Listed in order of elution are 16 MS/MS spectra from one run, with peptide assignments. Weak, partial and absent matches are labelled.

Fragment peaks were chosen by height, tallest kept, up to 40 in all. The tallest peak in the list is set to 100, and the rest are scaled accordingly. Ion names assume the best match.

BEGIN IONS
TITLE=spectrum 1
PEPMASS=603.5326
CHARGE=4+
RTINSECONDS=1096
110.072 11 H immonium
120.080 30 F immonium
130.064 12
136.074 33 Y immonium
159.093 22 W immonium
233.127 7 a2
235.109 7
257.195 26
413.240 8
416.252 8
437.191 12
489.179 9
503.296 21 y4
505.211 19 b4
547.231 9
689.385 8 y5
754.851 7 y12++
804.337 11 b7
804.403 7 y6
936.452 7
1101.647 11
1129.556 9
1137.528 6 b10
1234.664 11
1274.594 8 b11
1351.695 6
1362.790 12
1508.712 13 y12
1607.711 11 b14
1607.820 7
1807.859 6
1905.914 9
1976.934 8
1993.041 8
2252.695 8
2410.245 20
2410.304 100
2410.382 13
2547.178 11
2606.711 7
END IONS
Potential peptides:
1. YPPM[Oxidation]PAMVPHHGFEDWSQIR | 80%
2. YPPMPAM[Oxidation]VPHHGFEDWSQIR | 10%
Positional isomers that this scan does not fully resolve.
From protein: TNFAIP3-interacting protein 1 (TNIP1, Q15025)
Position in protein: 552-571

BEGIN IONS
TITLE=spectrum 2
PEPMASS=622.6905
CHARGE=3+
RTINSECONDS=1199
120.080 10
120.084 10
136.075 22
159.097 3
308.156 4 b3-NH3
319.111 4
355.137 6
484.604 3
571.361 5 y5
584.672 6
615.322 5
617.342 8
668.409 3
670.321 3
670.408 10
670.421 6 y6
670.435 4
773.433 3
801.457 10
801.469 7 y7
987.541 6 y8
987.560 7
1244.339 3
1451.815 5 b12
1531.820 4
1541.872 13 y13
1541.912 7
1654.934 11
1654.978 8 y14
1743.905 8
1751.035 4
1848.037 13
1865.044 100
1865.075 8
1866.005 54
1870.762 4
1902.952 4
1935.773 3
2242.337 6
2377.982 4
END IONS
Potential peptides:
1. NPLGRKVNWMVRLPVS | 90%
Calculated monoisotopic mass: 1865.0458 Da
Precursor mass error: +2.1 ppm
From protein: Lysosomal alpha-mannosidase (MAN2B1, O00754)
Position in protein: 516-531

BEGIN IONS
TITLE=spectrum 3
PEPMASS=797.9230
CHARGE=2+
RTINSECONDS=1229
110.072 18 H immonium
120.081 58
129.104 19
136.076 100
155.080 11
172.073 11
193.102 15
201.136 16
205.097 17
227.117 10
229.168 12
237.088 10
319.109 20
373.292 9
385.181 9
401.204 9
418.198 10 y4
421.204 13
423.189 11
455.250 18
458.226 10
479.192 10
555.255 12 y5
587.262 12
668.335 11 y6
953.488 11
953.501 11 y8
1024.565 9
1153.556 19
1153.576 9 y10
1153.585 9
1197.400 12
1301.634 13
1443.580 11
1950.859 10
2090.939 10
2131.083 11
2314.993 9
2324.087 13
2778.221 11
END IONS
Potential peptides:
1. VQTLEAWVIHGGRE | 90%
Calculated monoisotopic mass: 1593.8263 Da
Precursor mass error: +3.2 ppm
From protein: ADP-ribosyl cyclase/cyclic ADP-ribose hydrolase 1 (CD38, P28907)
Position in protein: 235-248

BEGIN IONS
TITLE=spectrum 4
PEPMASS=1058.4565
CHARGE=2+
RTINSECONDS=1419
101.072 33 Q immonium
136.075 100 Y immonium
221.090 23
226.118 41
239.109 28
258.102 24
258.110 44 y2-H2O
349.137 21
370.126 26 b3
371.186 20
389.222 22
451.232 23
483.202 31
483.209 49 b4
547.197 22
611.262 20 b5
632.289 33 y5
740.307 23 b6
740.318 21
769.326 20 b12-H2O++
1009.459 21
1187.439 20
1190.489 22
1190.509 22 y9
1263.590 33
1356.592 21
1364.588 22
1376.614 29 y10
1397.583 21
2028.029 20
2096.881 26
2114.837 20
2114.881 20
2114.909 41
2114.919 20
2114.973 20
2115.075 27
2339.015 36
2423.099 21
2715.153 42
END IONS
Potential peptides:
1. [Gln->pyro-Glu]-QEEIQEWYEEHAREQE | 90%
Calculated monoisotopic mass: 2114.8817 Da
Precursor mass error: +7.9 ppm
From protein: Two pore channel protein 1 (TPCN1, Q9ULQ1)
Position in protein: 774-789

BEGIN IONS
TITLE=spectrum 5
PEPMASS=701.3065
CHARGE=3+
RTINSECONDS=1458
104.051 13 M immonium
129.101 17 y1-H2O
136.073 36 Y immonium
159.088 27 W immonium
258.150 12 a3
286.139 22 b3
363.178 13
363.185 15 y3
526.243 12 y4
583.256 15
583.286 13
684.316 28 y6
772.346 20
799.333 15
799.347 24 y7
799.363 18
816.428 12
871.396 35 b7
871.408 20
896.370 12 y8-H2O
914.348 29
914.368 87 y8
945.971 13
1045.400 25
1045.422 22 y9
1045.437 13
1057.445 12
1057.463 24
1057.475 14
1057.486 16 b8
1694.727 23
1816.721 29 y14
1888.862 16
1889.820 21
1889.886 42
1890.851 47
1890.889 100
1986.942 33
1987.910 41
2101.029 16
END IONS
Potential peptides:
1. DGLYKMYWMDDTGYSEK | 99%
Calculated monoisotopic mass: 2100.8809 Da
Precursor mass error: +8.0 ppm
From protein: Dermatan-sulfate epimerase (DSE, Q9UL01)
Position in protein: 611-627

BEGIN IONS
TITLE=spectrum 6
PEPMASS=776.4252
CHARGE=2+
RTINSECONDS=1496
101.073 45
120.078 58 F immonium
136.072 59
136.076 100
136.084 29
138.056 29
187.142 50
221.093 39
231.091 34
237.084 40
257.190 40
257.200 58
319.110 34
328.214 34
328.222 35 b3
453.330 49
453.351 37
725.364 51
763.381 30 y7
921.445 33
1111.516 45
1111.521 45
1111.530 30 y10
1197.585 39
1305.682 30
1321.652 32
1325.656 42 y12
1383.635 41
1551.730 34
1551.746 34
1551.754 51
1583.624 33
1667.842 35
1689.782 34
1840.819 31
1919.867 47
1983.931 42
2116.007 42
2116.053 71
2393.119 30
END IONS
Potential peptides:
1. IITINSFGTELSKE | 45%
2. IITLNSFGTELSKE | 45%
These differ only by I and L, which have the same mass.

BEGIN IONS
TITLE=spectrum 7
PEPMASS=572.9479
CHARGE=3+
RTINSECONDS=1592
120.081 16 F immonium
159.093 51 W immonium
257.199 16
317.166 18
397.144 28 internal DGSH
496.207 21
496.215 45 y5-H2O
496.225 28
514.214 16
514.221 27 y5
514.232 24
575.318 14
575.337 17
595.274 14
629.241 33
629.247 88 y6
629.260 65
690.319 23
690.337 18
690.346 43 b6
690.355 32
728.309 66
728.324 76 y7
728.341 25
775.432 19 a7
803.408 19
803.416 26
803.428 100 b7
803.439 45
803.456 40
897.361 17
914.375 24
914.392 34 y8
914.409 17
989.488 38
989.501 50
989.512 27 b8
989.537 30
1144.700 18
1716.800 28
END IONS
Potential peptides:
1. DLKGEFIWVDGSHVD | 90%
Calculated monoisotopic mass: 1715.8155 Da
Precursor mass error: +3.7 ppm
From protein: Low affinity immunoglobulin epsilon Fc receptor (FCER2, P06734)
Position in protein: 227-241

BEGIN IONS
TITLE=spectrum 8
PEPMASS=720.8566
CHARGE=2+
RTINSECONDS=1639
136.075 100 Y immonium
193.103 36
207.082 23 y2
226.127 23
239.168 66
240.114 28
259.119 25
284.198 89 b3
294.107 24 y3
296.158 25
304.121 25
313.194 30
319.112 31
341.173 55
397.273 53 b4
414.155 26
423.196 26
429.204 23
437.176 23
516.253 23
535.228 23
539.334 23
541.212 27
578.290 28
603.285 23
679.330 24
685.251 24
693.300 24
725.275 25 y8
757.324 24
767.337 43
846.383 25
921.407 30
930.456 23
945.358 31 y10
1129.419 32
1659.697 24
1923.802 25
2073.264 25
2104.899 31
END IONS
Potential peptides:
1. AVLLVGYGTDSASGM | 90%
Calculated monoisotopic mass: 1439.6966 Da
Precursor mass error: +1.4 ppm
From protein: Dipeptidyl peptidase 1 (CTSC, P53634)
Position in protein: 406-420

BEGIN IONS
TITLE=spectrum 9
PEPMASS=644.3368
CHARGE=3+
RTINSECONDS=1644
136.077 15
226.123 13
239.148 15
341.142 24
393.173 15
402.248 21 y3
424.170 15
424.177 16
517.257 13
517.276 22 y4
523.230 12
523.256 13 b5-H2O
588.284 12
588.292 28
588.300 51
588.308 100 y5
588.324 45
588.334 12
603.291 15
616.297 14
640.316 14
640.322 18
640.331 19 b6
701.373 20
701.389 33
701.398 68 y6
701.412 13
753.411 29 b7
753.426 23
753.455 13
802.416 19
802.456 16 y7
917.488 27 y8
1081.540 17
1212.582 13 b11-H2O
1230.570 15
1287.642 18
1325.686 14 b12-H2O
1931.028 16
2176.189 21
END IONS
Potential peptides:
1. VPQDTVLFNDTIADNIR | 90%
Calculated monoisotopic mass: 1929.9796 Da
Precursor mass error: +4.6 ppm
From protein: ATP-binding cassette sub-family B member 6 (ABCB6, Q9NP58)
Position in protein: 669-685

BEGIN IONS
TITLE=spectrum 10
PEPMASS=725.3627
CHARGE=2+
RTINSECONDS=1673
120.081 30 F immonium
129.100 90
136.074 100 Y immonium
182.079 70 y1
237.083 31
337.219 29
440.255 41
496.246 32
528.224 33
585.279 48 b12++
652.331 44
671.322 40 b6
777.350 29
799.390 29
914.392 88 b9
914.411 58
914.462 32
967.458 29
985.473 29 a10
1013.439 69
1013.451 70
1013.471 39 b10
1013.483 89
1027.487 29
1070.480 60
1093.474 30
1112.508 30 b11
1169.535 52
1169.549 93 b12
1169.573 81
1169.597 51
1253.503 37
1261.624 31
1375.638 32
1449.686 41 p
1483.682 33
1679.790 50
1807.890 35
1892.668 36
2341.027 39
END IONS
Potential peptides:
1. DTLGHFADGVVGVY | 90%
Calculated monoisotopic mass: 1448.6936 Da
Precursor mass error: +11.9 ppm
From protein: Polypeptide N-acetylgalactosaminyltransferase 2 (GALNT2, Q10471)
Position in protein: 458-471

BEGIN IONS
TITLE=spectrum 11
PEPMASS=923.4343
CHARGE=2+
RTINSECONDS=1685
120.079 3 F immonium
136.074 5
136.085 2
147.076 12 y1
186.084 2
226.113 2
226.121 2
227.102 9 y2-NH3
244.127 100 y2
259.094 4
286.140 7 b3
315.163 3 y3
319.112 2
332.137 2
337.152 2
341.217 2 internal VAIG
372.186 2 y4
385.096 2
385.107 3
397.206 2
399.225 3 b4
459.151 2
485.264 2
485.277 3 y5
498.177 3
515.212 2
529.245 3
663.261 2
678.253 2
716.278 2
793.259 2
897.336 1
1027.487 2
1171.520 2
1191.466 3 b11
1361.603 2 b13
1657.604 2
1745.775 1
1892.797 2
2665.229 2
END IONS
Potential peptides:
1. LGDIDNDGFEDVAIGAPQ | 90%
Calculated monoisotopic mass: 1844.8428 Da
Precursor mass error: +6.1 ppm
From protein: Integrin alpha-4 (ITGA4, P13612)
Position in protein: 375-392

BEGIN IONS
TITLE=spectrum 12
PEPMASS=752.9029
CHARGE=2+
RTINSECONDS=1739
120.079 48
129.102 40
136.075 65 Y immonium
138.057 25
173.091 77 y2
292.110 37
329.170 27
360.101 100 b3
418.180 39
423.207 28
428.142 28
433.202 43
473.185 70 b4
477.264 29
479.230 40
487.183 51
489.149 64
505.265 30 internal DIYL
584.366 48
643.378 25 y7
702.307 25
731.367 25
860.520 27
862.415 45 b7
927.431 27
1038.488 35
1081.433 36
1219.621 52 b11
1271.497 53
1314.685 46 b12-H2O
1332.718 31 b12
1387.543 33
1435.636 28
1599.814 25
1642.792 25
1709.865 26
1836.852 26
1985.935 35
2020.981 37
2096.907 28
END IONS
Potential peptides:
1. DEDIYLLGKATLPG | 90%
Calculated monoisotopic mass: 1503.7821 Da
Precursor mass error: +6.1 ppm
From protein: Beta-galactoside alpha-2,6-sialyltransferase 1 (ST6GAL1, P15907)
Position in protein: 387-400

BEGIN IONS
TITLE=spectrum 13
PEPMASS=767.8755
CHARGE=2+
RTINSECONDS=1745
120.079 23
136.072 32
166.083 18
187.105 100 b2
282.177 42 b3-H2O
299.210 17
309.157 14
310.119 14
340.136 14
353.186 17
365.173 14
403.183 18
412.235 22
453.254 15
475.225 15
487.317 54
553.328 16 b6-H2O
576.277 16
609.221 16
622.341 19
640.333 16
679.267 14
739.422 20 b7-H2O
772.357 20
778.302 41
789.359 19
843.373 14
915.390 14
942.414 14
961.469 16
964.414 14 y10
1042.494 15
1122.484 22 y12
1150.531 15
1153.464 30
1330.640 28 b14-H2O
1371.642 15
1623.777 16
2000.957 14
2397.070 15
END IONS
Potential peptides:
1. VSLLGTWSDTSSGGPA | 60%

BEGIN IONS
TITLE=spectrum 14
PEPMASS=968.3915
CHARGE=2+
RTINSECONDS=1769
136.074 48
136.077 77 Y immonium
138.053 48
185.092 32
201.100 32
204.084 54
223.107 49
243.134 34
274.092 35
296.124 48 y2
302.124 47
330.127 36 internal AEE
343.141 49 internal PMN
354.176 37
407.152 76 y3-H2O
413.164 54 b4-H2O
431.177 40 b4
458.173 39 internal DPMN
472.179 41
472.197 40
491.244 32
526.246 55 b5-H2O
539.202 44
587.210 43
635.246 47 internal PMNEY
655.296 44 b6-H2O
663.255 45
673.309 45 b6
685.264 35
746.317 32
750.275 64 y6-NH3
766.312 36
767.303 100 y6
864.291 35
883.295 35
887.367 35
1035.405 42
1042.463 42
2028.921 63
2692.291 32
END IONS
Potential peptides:
1. TAEELESYMDPMNEYN | 90%
Calculated monoisotopic mass: 1934.7550 Da
Precursor mass error: +6.9 ppm
From protein: 45 kDa calcium-binding protein (SDF4, Q9BRK5)
Position in protein: 299-314

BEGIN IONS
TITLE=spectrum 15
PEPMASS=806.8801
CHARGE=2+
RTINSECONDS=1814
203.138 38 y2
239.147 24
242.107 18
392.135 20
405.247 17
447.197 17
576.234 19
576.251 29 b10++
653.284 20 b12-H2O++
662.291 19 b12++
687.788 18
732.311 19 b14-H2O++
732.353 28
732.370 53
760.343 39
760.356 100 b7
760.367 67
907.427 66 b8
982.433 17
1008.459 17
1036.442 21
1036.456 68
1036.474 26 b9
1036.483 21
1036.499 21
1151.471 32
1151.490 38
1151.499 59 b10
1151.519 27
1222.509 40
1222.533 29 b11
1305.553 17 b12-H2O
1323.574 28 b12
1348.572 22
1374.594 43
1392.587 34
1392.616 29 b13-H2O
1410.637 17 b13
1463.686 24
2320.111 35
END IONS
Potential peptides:
1. DSSRSNLFEDATSAL | 99%
Calculated monoisotopic mass: 1611.7376 Da
Precursor mass error: +5.0 ppm
From protein: UV excision repair protein RAD23 homolog B (RAD23B, P54727)
Position in protein: 170-184

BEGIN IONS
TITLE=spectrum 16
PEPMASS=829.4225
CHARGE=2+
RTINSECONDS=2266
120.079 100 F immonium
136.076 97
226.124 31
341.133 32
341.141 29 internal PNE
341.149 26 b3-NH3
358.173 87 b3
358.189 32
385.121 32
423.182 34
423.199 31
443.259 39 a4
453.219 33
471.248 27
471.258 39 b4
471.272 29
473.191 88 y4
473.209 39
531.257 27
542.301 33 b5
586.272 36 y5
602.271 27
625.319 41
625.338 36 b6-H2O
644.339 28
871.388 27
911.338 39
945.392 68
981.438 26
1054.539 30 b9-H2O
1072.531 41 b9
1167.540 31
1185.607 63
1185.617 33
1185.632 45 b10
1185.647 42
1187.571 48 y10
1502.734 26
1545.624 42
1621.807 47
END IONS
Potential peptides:
1. [Gln->pyro-Glu]-QVFLATWKDIPNEN | 90%
Calculated monoisotopic mass: 1656.8148 Da
Precursor mass error: +9.4 ppm
From protein: AP-2 complex subunit beta (AP2B1, P63010)
Position in protein: 835-848

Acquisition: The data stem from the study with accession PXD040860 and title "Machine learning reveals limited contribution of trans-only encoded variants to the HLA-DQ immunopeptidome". Sample: Homo sapiens. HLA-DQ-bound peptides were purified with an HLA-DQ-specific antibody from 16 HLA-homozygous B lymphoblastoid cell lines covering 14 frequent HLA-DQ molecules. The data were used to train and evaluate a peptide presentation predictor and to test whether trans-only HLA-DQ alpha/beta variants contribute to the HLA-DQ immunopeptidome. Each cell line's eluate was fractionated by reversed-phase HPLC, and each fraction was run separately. Experimental condition: run type: fraction series; strain: IHW09061; material: HLA-homozygous B lymphoblastoid cells; medium: RPMI with 15% fetal bovine serum and sodium pyruvate; extract: HLA-DQ-bound peptides (SPVL3 antibody affinity eluate); fraction: RP-HPLC fraction 23. The spectra come from peptides that were not subjected to protease digestion. Tandem mass spectra were obtained on TripleTOF 5600.